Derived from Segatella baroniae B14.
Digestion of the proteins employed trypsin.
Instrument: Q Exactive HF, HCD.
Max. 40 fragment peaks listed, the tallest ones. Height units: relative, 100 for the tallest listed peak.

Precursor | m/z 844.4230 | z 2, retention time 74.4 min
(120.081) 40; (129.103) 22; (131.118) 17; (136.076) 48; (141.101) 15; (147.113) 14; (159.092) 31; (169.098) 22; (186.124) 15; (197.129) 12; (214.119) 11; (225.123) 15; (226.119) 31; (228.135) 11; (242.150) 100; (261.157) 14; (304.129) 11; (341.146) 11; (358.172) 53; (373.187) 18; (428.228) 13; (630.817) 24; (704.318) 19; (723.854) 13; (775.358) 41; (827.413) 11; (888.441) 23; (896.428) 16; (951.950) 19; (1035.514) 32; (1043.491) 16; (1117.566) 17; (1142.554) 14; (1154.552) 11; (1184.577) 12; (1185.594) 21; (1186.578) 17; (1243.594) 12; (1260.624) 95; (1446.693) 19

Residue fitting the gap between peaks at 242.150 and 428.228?
Between the peaks lies a gap of 186.078, matching tryptophan (W), for which the residue mass is 186.079.

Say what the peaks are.
120.081  imm. F
129.103  y1-H2O
147.113  y1
159.092  imm. W
225.123  b2-NH3
226.119  PQ internal
242.150  b2
261.157  y2
373.187  PQF internal
428.228  b3
630.817  y11^2+
704.318  y6
723.854  y12^2+
775.358  y7
888.441  y8
1035.514  y9
1243.594  y11-NH3
1260.624  y11
1446.693  y12

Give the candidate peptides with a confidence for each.
LQWPQFIANAEENK
Confidence: high, 99%
Other candidates: none in contention

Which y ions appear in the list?
y1, y2, y6, y7, y8, y9, y11 and y12.

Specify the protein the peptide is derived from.
Redoxin family (PBR_0099, D8E0P9), residues 398 to 411.

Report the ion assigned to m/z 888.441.
The signal at m/z 888.441 corresponds to y8, namely the last 8 residues (IANAEENK), charge 1+.